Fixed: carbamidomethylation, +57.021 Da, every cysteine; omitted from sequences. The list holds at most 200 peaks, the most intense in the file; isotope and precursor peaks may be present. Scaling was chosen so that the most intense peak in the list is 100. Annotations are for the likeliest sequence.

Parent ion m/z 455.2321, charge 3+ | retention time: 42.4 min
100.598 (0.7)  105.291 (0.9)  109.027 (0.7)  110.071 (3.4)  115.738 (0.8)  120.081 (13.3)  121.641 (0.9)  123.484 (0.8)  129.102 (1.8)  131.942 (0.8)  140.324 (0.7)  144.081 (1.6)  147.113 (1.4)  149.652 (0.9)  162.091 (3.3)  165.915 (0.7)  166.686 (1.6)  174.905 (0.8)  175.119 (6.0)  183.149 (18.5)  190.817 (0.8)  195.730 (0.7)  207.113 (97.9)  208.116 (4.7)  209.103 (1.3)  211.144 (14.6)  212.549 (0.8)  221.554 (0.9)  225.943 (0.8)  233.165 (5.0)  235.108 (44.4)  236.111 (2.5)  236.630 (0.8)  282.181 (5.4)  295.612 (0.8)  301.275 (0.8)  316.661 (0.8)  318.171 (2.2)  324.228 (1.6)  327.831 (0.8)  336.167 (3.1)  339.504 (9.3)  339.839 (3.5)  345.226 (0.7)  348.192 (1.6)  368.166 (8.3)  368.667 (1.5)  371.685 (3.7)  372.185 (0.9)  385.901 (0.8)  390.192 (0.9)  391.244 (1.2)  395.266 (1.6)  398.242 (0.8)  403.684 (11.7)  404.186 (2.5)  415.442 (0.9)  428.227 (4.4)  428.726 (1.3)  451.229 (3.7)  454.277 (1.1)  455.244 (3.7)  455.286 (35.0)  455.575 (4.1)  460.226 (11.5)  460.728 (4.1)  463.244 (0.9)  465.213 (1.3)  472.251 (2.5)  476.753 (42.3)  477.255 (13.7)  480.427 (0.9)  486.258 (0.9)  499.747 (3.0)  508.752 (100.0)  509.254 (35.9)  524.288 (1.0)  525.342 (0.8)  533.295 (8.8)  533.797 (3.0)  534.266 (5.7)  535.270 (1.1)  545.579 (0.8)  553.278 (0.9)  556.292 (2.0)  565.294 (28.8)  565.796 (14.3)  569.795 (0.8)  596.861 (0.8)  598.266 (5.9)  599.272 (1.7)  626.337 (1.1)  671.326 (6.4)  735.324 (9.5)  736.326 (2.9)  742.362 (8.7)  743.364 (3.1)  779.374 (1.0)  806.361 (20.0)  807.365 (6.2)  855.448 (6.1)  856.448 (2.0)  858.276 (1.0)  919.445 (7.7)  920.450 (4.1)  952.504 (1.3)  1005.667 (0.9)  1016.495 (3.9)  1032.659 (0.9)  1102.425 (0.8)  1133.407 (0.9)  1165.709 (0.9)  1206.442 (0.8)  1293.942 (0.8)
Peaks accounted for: 110.071 (imm. H), 120.081 (imm. F), 175.119 (y1), 183.149 (internal LP-28), 207.113 (a2), 208.116 (a2 M+1), 209.103 (internal AH), 211.144 (internal LP), 235.108 (b2), 236.111 (b2 M+1), 282.181 (internal PLA), 324.228 (internal LPL), 336.167 (y5-64^2), 339.504 (y8^3), 339.839 (y8^3 M+1), 348.192 (b3), 368.166 (y5^2), 368.667 (y5^2 M+1), 371.685 (y6-64^2), 372.185 (y6-64^2 M+1), 395.266 (internal LPLA), 403.684 (y6^2), 404.186 (y6^2 M+1), 428.227 (y7-64^2), 428.726 (y7-64^2 M+1), 451.229 (y3), 460.226 (y7^2), 460.728 (y7^2 M+1), 476.753 (y8-64^2), 477.255 (y8-64^2 M+1), 499.747 (y8-18^2), 508.752 (y8^2), 509.254 (y8^2 M+1), 533.295 (y9-64^2), 533.797 (y9-64^2 M+1), 534.266 (y4-64), 535.270 (y4-64 M+1), 556.292 (y9-18^2), 565.294 (y9^2), 565.796 (y9^2 M+1), 598.266 (y4), 599.272 (y4 M+1), 671.326 (y5-64), 735.324 (y5), 736.326 (y5 M+1), 742.362 (y6-64), 743.364 (y6-64 M+1), 806.361 (y6), 807.365 (y6 M+1), 855.448 (y7-64), 856.448 (y7-64 M+1), 919.445 (y7), 920.450 (y7 M+1), 952.504 (y8-64), 1016.495 (y8)
Rank 1: SFLPLAHM(ox)FER
Match confidence: secure
PTMs: oxidation on M8
Formula: C63H94N16O16S
Monoisotopic mass: 1362.6754 Da
Precursor mass error: -0.7 ppm
Intensity explained: 86%
Bonds covered: 8 of 10
Neutral mass: 1362.674 Da
Residues whose order the peaks leave open: S1-F2, F9-E10

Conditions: Organism: Homo sapiens. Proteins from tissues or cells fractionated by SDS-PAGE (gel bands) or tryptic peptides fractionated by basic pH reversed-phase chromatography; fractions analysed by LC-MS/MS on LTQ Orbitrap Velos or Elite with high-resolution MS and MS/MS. The technique used to fragment the peptides was HCD.